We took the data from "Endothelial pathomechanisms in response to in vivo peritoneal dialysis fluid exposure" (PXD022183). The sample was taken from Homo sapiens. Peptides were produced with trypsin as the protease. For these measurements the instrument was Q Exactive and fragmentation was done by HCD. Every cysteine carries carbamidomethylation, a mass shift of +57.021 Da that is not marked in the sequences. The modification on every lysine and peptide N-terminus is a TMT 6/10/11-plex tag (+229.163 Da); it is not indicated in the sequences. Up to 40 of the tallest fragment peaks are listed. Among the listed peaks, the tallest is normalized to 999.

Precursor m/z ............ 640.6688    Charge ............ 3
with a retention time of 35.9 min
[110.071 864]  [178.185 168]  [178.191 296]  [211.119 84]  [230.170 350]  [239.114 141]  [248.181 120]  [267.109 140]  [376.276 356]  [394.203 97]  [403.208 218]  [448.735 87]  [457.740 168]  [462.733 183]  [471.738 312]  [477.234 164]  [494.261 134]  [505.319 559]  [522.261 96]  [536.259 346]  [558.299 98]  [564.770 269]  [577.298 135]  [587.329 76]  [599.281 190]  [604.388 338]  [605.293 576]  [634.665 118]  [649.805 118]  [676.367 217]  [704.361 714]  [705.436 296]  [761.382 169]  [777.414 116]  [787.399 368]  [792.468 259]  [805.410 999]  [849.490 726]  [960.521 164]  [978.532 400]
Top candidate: SCQVTHEGSTVEK
Probability: 99%
Modified residues: only the fixed ones; Theoretical neutral mass: 1918.9824 Da; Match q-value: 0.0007; Neutral mass: 1918.985 Da; Peptide ends: one end was not made by the enzyme; Order taken from the database: S1-C2
Assignments: 805.410: b5, 110.071: immonium H, 849.490: y6, 704.361: b4, 605.293: b3, 505.319: y2, 978.532: y7, 787.399: b5-H2O, 376.276: y1, 230.170: whole tag, 536.259: b7^2, 604.388: y3, 471.738: b6^2, 705.436: y4, 564.770: b8^2, 792.468: y5, 676.367: a4, 599.281: b9-H2O^2, 462.733: b6-H2O^2, 477.234: b2, 960.521: y7-H2O, 239.114: internal TH, 267.109: internal HE, 577.298: a3, 649.805: b10-H2O^2, 634.665: precursor-H2O^3, 777.414: a5, 558.299: y8^2, 211.119: internal TH-CO